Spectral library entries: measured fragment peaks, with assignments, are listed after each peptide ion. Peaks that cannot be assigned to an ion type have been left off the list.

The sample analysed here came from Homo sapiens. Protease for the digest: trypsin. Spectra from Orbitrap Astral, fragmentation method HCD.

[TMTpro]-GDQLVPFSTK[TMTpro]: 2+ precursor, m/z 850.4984
120.080 47 imm(F)
451.319 61 y1
477.260 58 b2
552.367 27 y2
605.321 67 b3
639.400 14 y3
690.406 13 a4
718.402 53 b4
789.475 22 a5
817.470 54 b5
866.498 88 y5-NH3
883.518 100 y5
1061.592 15 b7
Probability: 99%

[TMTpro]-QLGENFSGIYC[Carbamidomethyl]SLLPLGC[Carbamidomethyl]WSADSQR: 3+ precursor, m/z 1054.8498
112.087 15 imm(R-NH3)
120.081 39 imm(F)
136.076 34 imm(Y)
158.094 7 y1-NH3
349.149 7 internal-NFS
390.210 29 y3
411.133 6 internal-YC[Carbamidomethyl]S
433.272 7 b1
546.354 14 b2
576.273 6 y5
638.789 29 y11²⁺
663.304 6 y6
695.327 9 y12²⁺
846.457 7 b5
993.536 13 b6
1066.432 21 y9
1080.557 35 b7
1119.571 24 b8-H2O
1137.592 40 b8
1250.668 51 b9
1258.561 14 y11-H2O
1276.569 100 y11
1413.742 12 b10
Probability: 99%

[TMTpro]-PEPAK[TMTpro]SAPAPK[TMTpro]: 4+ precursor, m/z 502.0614
141.102 25 internal-PA-CO
169.096 28 internal-PA
266.152 3 internal-PAP
274.691 50 y2²⁺
305.214 26 tag ion
310.207 6 y3²⁺
358.735 13 y4²⁺
451.318 15 y1
530.365 4 y2-H2O
531.309 59 b2
548.371 100 y2
557.353 2 b5-H2O²⁺
566.354 35 b5²⁺
573.367 9 internal-AK[TMTpro]S-H2O
591.381 3 internal-AK[TMTpro]S
600.864 13 b6-H2O²⁺
601.399 6 y3-H2O
609.875 26 b6²⁺
619.411 7 y3
636.379 8 b7-H2O²⁺
645.387 53 b7²⁺
716.462 46 y4
729.432 4 b9²⁺
759.470 5 internal-PAK[TMTpro]SA
Probability: 99%

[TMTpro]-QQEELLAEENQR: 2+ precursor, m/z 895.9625
112.087 13 imm(R-NH3)
158.092 13 y1-NH3
175.119 58 y1
303.177 34 y2
305.213 60 tag ion
365.155 14 y6-NH3²⁺
372.174 13 internal-EEL
417.219 23 y3
433.272 44 b1
485.258 20 internal-EELL
546.260 100 y4
561.332 13 b2
675.309 12 y5
690.383 32 b3
819.422 70 b4
859.427 51 y7
886.952 16 precursor-H2O²⁺
972.508 51 y8
1101.550 25 y9
1358.657 47 y11
Probability: 99%